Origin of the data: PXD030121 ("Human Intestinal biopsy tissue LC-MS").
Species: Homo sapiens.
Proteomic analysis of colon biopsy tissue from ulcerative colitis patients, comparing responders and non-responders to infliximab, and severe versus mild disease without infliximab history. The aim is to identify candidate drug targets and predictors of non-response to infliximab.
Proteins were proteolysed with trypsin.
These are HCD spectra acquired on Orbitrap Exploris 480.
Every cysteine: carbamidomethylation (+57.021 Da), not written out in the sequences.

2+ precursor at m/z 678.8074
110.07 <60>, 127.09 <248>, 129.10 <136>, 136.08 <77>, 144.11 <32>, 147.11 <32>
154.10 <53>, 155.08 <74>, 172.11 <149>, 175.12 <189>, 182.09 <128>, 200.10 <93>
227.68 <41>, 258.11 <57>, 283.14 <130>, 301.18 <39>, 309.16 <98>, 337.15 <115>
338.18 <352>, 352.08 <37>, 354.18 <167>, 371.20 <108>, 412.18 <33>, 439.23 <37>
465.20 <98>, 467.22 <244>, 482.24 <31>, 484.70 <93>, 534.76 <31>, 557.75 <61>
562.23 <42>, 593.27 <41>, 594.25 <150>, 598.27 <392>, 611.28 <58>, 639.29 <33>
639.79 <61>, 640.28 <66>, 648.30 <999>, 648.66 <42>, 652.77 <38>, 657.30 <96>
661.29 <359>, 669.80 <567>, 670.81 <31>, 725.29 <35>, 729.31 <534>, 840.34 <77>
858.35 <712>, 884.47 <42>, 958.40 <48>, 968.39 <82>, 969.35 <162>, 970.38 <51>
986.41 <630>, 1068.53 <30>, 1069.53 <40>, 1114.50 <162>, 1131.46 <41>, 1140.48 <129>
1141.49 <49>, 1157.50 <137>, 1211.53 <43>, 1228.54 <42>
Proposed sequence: QAK[+43.0058]QEMMEYR
Confidence: good
Modified residues: carbamylation on K3 | Molecular formula: C55H89N17O19S2 | Share of listed intensity explained: 56% | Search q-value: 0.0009 | From protein: Desmin (DES, P17661) | Residues: 316-325 | Precursor neutral mass: 1355.600 Da | Order not shown by the fragments: none
Fragment ions: 175.12 [y1]; 338.18 [y2]; 467.22 [y3]; 598.27 [y4]; 729.31 [y5]; 858.35 [y6]; 986.41 [y7]; 1157.50 [y8]; 1228.54 [y9]; 200.10 [b2]; 371.20 [b3]; 840.34 [y6-H2O]; 968.39 [y7-H2O]; 484.70 [y7-H2O++]; 1140.48 [y8-NH3]; 1211.53 [y9-NH3]; 182.09 [b2-H2O]; 354.18 [b3-NH3]; 482.24 [b4-NH3]; 611.28 [b5-NH3]; 172.11 [a2]; 669.80 [p-H2O++]; 258.11 [int QE]; 136.08 [immonium Y]